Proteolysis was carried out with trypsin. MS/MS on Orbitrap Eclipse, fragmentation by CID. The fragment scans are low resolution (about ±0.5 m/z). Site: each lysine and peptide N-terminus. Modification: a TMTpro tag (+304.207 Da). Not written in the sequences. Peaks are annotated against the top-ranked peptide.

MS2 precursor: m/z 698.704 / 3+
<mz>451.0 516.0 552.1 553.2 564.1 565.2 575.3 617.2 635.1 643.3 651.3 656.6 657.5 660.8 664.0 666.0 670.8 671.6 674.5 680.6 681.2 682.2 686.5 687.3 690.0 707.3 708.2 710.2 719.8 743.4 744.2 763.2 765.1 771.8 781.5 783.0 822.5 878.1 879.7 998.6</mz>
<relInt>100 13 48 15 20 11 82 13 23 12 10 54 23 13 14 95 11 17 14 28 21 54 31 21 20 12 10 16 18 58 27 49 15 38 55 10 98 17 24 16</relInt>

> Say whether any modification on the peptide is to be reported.
Yes, modified as follows: oxidation on M1.

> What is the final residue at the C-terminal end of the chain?
Lysine, written K.

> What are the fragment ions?
451.0 -> y1 +K, 552.1 -> y2 +T, 681.2 -> y3 +E, 651.3 -> y8++, 575.3 -> b7++, 656.6 -> b8++ +Y, 707.3 -> b9++ +T, 771.8 -> b10++ +E, 822.5 -> b11++ +T, 553.2 -> y2 13C

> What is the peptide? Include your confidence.
M[+15.9949]NNIDQLYTETK - 0.99

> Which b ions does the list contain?
b7, b8, b9, b10 and b11.

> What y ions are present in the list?
y1, y2, y3 and y8.

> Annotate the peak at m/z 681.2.
The peak at m/z 681.2 is y3: the last 3 residues (ETK), charge 1+.